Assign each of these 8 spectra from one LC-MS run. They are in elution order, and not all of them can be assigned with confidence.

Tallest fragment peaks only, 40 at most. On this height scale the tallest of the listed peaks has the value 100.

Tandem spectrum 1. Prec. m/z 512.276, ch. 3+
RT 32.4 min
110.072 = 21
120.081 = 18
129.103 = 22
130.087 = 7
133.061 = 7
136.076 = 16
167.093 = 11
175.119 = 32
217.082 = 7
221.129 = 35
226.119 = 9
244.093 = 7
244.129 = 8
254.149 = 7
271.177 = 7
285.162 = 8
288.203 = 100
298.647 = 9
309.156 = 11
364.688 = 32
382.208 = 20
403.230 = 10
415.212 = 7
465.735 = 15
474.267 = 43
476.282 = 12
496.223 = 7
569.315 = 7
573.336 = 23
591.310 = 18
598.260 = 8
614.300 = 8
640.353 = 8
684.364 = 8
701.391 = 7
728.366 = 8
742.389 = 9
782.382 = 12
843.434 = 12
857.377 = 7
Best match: RDYYLALAH(cam)TVR
Probability correct: 40%
Explained peaks: 175.119 = y1+; 569.315 = y4+; 285.162 = y4++; 640.353 = y5+; 598.260 = b4+; 782.382 = b6+; 110.072 = immonium H; 136.076 = immonium Y

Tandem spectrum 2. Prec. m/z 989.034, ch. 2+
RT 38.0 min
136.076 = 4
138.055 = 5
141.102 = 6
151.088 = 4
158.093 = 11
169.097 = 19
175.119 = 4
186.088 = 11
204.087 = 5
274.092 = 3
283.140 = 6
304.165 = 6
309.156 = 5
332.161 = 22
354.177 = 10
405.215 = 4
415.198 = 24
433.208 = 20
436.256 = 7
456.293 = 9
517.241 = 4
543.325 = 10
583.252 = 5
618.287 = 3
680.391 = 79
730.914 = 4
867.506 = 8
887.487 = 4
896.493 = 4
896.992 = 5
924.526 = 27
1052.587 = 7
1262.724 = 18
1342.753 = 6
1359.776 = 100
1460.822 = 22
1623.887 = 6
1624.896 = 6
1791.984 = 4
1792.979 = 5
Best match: (cam)-GAPAYTPPLQGPQVSPLAR
Probability correct: 70%
Explained peaks: 175.119 = y1+; 456.293 = y4+; 543.325 = y5+; 867.506 = y8+; 924.526 = y9+; 1052.587 = y10+; 1262.724 = y12+; 1359.776 = y13+; 680.391 = y13++; 1460.822 = y14+; 730.914 = y14++; 1623.887 = y15+; 1791.984 = y17+; 896.493 = y17++; 186.088 = b2+; 283.140 = b3+; 354.177 = b4+; 517.241 = b5+; 618.287 = b6+; 1342.753 = y13-NH3+; 887.487 = y17-H2O++; 158.093 = a2+; 141.102 = internal AP-CO; 169.097 = internal AP; 332.161 = internal PAY; 433.208 = internal PAYT; 436.256 = internal PPLQ; 136.076 = immonium Y; 896.992 = y17++ isotope; 1624.896 = y15+ isotope; 1792.979 = y17+ isotope

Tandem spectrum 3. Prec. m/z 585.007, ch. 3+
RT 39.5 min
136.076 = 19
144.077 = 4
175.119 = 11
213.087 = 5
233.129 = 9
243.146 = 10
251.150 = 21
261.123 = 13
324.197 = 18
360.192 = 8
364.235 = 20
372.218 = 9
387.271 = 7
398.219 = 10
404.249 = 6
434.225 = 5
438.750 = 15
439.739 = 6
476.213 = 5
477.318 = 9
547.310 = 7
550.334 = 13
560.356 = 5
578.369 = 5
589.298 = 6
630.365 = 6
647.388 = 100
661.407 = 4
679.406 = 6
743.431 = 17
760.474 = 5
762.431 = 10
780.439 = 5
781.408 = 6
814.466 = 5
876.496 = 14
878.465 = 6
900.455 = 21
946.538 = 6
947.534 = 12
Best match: IHLITTQS(fo)AIPYVLR
Probability correct: 75%
Explained peaks: 175.119 = y1+; 387.271 = y3+; 550.334 = y4+; 647.388 = y5+; 324.197 = y5++; 760.474 = y6+; 946.538 = y8+; 547.310 = y14+++; 251.150 = b2+; 364.235 = b3+; 477.318 = b4+; 578.369 = b5+; 630.365 = y5-NH3+; 560.356 = b5-H2O+; 661.407 = b6-H2O+; 233.129 = internal PY-CO; 261.123 = internal PY; 360.192 = internal PYV; 136.076 = immonium Y

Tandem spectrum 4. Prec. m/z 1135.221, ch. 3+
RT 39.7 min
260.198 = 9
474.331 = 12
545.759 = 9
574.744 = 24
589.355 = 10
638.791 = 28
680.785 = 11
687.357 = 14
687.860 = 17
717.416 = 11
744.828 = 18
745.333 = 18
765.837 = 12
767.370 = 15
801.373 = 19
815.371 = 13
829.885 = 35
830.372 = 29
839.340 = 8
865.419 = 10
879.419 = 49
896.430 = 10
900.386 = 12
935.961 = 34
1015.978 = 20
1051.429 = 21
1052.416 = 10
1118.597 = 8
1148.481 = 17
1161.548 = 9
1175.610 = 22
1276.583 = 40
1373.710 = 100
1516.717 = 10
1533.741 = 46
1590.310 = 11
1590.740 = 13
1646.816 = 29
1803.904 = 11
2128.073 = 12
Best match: KPPDAGGC(cam)LH(cam)ADPDLGVLC(cam)PTGC(cam)QLQDTLLK
Probability correct: 40%
Lower-ranked matches: (cam)-KPPDAGGC(cam)LHADPDLGVLC(cam)PTGC(cam)QLQDTLLK (30%)
Positional isomers that this scan does not fully resolve.
Explained peaks for the leading candidate: 260.198 = y2+; 474.331 = y4+; 589.355 = y5+; 717.416 = y6+; 1118.597 = y9+; 1175.610 = y10+; 1373.710 = y12+; 687.357 = y12++; 1533.741 = y13+; 767.370 = y13++; 1646.816 = y14+; 2128.073 = y19+; 896.430 = b9+; 545.759 = b10++; 1161.548 = b11+; 1276.583 = b12+; 638.791 = b12++; 744.828 = b14++; 801.373 = b15++; 829.885 = b16++; 879.419 = b17++; 935.961 = b18++; 1015.978 = b19++; 1516.717 = y13-NH3+; 687.860 = y12++ isotope; 745.333 = b14++ isotope

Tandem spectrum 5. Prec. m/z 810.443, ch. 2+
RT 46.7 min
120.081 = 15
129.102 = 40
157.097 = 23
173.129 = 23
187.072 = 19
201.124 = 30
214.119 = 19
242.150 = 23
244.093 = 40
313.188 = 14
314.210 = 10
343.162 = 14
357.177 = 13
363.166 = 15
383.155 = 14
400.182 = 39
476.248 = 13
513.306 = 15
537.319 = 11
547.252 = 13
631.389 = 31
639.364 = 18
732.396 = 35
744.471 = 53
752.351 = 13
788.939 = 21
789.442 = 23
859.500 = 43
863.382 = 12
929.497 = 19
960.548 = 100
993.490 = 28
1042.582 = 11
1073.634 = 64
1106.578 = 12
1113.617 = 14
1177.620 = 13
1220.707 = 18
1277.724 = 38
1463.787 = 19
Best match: (carb)-IGEGFLTDLSQLRK
Probability correct: 90%
Explained peaks: 631.389 = y5+; 744.471 = y6+; 859.500 = y7+; 960.548 = y8+; 1073.634 = y9+; 537.319 = y9++; 1220.707 = y10+; 1277.724 = y11+; 639.364 = y11++; 1463.787 = y13+; 732.396 = y13++; 157.097 = b1+; 214.119 = b2+; 343.162 = b3+; 400.182 = b4+; 547.252 = b5+; 129.102 = a1+; 173.129 = internal LS-CO; 187.072 = internal GE; 201.124 = internal LS; 242.150 = internal QL; 244.093 = internal GEG; 120.081 = immonium F

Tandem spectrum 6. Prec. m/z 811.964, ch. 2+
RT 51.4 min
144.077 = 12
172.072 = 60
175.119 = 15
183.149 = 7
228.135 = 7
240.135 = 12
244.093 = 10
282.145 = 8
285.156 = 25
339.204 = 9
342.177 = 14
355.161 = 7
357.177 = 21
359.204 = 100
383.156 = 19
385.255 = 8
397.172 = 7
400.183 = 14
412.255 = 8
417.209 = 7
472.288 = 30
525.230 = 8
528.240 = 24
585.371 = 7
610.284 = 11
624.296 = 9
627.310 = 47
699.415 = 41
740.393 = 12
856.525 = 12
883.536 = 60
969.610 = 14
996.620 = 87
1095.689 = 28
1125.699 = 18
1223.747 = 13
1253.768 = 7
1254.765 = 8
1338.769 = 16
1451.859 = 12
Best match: (carb)-QLDQVIAINLLPSR
Probability correct: 90%
Explained peaks: 175.119 = y1+; 359.204 = y3+; 472.288 = y4+; 585.371 = y5+; 699.415 = y6+; 883.536 = y8+; 996.620 = y9+; 1095.689 = y10+; 1223.747 = y11+; 1338.769 = y12+; 1451.859 = y13+; 172.072 = b1+; 285.156 = b2+; 400.183 = b3+; 528.240 = b4+; 627.310 = b5+; 740.393 = b6+; 342.177 = y3-NH3+; 383.156 = b3-NH3+; 610.284 = b5-NH3+; 144.077 = a1+; 228.135 = internal QV; 244.093 = internal DQ; 357.177 = internal LDQ; 412.255 = internal QVIA

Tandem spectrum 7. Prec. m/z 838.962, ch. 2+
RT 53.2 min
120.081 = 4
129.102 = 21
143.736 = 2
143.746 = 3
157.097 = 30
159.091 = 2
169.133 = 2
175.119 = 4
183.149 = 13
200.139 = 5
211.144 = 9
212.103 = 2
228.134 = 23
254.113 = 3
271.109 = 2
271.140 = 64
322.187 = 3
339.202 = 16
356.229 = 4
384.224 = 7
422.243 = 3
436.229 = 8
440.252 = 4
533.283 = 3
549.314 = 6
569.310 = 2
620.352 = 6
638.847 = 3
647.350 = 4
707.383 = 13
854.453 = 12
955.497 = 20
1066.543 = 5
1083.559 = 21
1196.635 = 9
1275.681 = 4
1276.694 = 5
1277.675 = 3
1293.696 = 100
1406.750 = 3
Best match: (carb)-INLPIQTFSALNFR
Probability correct: 85%
Explained peaks: 175.119 = y1+; 322.187 = y2+; 436.229 = y3+; 549.314 = y4+; 620.352 = y5+; 707.383 = y6+; 854.453 = y7+; 955.497 = y8+; 1083.559 = y9+; 1196.635 = y10+; 1293.696 = y11+; 647.350 = y11++; 157.097 = b1+; 271.140 = b2+; 384.224 = b3+; 533.283 = y9-H2O++; 1275.681 = y11-H2O+; 254.113 = b2-NH3+; 129.102 = a1+; 356.229 = a3+; 183.149 = internal LP-CO; 200.139 = internal NL-CO; 211.144 = internal LP; 228.134 = internal NL; 339.202 = internal PIQ; 440.252 = internal PIQT; 120.081 = immonium F; 1276.694 = y11-H2O+ isotope

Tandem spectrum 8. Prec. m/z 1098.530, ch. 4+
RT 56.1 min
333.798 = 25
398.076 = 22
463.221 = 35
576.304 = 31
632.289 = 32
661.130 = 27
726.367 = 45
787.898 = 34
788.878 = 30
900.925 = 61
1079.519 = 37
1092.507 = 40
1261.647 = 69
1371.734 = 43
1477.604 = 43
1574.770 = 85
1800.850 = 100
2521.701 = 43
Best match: FVSEIVDTVYEGGDSIQVGLVQYN(deam)SDPTDEFFLKDFSTK at M+1
Probability correct: 30%
Lower-ranked matches: FVSEIVDTVYEGGDSIQ(deam)VGLVQYNSDPTDEFFLKDFSTK at M+1 (10%); FVSEIVDTVYEGGDSIQVGLVQYNSDPTDEFFLKDFSTK at M+2 (10%); FVSEIVDTVYEGGDSIQVGLVQ(deam)YNSDPTDEFFLKDFSTK at M+1 (10%)
The 1 Da shift has two readings: isotope or deamidation.
Explained peaks for the leading candidate: 1261.647 = y10+; 1574.770 = y13+; 787.898 = y13++; 1800.850 = y32++; 463.221 = b4+; 576.304 = b5+

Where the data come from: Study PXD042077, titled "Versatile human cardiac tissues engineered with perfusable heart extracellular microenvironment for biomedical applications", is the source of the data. Sample species: Sus scrofa domesticus. Decellularized porcine heart extracellular matrix (HEM) hydrogel, used as a scaffold for engineered human cardiac tissues, was profiled by bottom-up proteomics. The design tests reproducibility across production batches from one donor (A#1–A#3) and across different donor hearts (A, B, C). Sample conditions: material: decellularized heart extracellular matrix hydrogel. The enzyme used for digestion was trypsin. Recorded with HCD fragmentation (instrument: Q Exactive HF).